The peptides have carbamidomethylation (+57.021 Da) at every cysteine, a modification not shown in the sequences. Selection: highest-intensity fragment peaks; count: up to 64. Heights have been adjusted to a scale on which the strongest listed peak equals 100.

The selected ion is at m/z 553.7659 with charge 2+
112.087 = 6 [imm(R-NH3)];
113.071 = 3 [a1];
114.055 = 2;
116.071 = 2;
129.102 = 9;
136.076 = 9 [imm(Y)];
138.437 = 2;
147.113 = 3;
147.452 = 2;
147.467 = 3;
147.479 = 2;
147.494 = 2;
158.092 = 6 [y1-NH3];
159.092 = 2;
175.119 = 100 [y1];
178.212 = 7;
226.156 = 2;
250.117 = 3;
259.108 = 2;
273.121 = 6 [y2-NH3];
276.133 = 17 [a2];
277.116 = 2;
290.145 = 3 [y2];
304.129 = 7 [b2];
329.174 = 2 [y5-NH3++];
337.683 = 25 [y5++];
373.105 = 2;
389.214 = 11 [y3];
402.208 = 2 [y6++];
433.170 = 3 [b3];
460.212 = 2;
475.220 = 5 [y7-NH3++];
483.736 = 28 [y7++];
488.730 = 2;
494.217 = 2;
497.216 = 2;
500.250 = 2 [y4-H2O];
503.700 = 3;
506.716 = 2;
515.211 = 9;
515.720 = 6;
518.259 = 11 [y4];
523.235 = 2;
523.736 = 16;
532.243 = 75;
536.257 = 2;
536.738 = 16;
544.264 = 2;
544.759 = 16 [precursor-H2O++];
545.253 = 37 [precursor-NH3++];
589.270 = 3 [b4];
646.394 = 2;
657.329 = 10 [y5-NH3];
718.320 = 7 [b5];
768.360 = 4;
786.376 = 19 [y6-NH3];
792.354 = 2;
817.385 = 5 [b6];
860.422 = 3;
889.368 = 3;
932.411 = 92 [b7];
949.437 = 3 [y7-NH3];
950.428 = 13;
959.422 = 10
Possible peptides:
1. (+26.02)-NYEREVDR	85%
Modifications: an acetaldehyde adduct on the N-terminus; Calculated mass: 1105.5152 Da; Mass error: +1.8 ppm; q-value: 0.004; Observed mass: 1105.517 Da; Stretches of unproven order: none

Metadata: Conditions of this sample: run type: standard; material: synthetic tryptic peptide pool. MS2 spectra: HCD, acquired on Orbitrap Fusion ETD. The peptides are synthetic standards.